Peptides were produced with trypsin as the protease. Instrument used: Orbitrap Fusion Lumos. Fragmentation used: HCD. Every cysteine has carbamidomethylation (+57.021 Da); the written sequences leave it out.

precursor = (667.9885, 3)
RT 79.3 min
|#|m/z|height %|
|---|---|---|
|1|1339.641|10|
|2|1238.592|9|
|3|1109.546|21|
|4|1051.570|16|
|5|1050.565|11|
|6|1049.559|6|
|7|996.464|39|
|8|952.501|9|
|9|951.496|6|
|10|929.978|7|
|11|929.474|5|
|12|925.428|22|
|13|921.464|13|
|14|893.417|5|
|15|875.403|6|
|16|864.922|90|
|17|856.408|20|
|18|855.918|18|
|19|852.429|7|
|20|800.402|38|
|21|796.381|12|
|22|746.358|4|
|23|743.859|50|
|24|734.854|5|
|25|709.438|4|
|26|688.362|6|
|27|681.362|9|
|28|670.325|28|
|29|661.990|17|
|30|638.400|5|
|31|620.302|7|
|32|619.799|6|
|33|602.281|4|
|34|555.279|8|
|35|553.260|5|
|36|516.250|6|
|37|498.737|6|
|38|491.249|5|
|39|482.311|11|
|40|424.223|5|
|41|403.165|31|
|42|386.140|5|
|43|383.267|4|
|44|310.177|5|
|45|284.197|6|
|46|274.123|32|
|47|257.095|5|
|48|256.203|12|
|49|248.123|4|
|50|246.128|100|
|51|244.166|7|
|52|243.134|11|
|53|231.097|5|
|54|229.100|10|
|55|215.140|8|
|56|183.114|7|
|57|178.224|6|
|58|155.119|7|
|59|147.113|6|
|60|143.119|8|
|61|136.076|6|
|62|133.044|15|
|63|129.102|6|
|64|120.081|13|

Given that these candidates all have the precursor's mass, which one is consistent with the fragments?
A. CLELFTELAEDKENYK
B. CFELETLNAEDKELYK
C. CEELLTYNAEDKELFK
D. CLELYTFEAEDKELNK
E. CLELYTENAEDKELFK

CLELFTELAEDKENYK, choice A. Matched b and y fragment ions: 23 for A, 6 for B, 2 for C, 8 for D and 8 for E.

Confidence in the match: 99%
Identified fragments: 147.113 is y1+ +K, 310.177 is y2+ +Y, 424.223 is y3+ +N, 553.260 is y4+ +E, 681.362 is y5+ +K, 796.381 is y6+ +D, 925.428 is y7+ +E, 996.464 is y8+ +A, 498.737 is y8++, 1109.546 is y9+ +L, 555.279 is y9++, 1238.592 is y10+ +E, 619.799 is y10++, 1339.641 is y11+ +T, 670.325 is y11++, 743.859 is y12++ +F, 800.402 is y13++ +L, 864.922 is y14++ +E, 921.464 is y15++ +L, 274.123 is b2+ +CL, 403.165 is b3+ +E, 516.250 is b4+ +L, 893.417 is b7+ +FTE, 129.102 is y1-H2O+, 734.854 is y12-H2O++, 855.918 is y14-H2O++, 856.408 is y14-NH3++, 746.358 is b6-H2O+, 875.403 is b7-H2O+, 133.044 is a1+, 246.128 is a2+, 661.990 is prec-H2O+++, 215.140 is internal LE-CO, 231.097 is internal TE, 243.134 is internal LE, 491.249 is internal ELFT, 120.081 is immonium F, 136.076 is immonium Y, 620.302 is y10++ M+1